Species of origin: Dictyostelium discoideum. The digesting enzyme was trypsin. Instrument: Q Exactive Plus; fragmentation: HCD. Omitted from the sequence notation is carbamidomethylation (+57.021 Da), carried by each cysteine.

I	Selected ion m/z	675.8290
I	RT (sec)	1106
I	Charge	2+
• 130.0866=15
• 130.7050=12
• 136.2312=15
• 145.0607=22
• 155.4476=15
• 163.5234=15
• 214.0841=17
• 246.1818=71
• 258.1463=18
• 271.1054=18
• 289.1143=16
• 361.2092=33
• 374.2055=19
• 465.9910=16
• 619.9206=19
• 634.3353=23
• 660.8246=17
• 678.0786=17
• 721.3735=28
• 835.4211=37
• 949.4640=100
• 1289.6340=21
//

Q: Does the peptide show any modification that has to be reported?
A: No modification to report.

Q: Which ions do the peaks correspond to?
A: 130.0866 [y1-NH3], 145.0607 [b2], 214.0841 [b3-H2O], 246.1818 [y2], 258.1463 [SGI internal], 271.1054 [b4-H2O], 289.1143 [b4], 361.2092 [y3], 634.3353 [y6], 721.3735 [y7], 835.4211 [y8], 949.4640 [y9]

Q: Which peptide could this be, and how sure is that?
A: SGSGINNSSSVDVK
Estimated confidence: confident, 99%

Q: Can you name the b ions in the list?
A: b2 and b4.

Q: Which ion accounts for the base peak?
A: The ion observed at m/z 949.4640 is y9. It represents the last 9 residues (NNSSSVDVK), charge 1+.

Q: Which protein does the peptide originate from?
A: Uncharacterized protein (DDB_G0272502, Q8T268), residues 42 to 55.